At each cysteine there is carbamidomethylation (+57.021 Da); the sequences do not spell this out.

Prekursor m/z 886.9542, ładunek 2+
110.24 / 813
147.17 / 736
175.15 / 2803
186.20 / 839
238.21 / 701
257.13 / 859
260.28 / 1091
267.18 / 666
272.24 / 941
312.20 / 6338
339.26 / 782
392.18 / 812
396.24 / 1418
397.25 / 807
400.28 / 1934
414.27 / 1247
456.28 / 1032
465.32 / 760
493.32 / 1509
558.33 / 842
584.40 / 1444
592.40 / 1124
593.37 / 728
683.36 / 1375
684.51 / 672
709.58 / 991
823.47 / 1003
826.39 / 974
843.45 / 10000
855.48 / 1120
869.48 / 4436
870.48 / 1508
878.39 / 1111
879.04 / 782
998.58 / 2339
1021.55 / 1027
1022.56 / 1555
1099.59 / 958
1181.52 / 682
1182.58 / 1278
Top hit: (+26)-ASATGLGGTDQKIDGDLK [uncertain, 40%]
Precursor neutral mass: 1771.894 Da
Ions assigned:
584.40  b7+
396.24  b5-H2O+
414.27  b5+
260.28  y2+
339.26  b4-H2O+
147.17  y1+
238.21  b3-H2O+

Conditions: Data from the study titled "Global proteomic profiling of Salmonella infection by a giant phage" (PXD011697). The sample comes from Salmonella phage SPN3US. The sample: material: cells; medium: M9CA medium with glucose. Digestion was done with trypsin. Which instrument? Orbitrap Fusion Lumos. Fragment m/z values are accurate only to about 0.5.